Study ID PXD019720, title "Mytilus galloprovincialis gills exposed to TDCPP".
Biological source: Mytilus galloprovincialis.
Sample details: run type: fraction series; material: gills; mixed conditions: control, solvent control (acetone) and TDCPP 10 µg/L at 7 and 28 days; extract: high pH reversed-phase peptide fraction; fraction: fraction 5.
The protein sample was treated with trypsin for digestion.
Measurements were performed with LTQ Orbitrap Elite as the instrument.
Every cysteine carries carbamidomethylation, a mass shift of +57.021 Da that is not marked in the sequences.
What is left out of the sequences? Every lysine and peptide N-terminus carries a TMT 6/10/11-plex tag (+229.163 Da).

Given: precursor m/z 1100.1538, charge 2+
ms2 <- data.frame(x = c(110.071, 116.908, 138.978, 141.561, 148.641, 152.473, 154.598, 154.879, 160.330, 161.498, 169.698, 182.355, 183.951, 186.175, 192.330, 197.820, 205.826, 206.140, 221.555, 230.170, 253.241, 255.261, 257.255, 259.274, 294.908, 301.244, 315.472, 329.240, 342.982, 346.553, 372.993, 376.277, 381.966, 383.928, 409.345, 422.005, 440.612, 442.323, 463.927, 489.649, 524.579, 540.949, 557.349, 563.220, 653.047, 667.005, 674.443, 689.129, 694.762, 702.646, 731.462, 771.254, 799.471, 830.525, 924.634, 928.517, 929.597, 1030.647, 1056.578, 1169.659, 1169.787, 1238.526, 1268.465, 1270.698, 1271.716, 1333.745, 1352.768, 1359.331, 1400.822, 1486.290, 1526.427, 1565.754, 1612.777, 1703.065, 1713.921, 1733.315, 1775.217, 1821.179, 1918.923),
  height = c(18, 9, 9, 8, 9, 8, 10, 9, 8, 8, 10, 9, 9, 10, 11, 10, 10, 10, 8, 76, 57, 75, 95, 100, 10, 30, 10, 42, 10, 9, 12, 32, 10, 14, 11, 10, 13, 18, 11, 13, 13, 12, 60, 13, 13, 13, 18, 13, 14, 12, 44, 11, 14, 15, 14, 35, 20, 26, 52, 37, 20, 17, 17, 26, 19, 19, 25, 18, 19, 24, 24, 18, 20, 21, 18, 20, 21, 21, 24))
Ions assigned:
y1 +K: 376.277
y4 +ANI: 674.443
y5 +G: 731.462
y6 +V: 830.525
y7 +V: 929.597
y8 +T: 1030.647
y11 +EQL: 1400.822
b1 +V: 329.240
b2 +I: 442.323
b3 +D: 557.349
b5 +LE: 799.471
b6 +E: 928.517
b7 +Q: 1056.578
b8 +L: 1169.659
b9 +T: 1270.698
b10-NH3: 1352.768
a1: 301.244
cleaved tag: 230.170
Assignment: VIDLEEQLTVVGANIK (very strong)
PTMs: only the fixed ones
Formula: C93[13C]8H173N21[15N]2O30
Calculated mass: 2198.2928 Da
Matched intensity: 35%
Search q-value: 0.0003
Order not shown by the fragments: L4-E5, A13-I15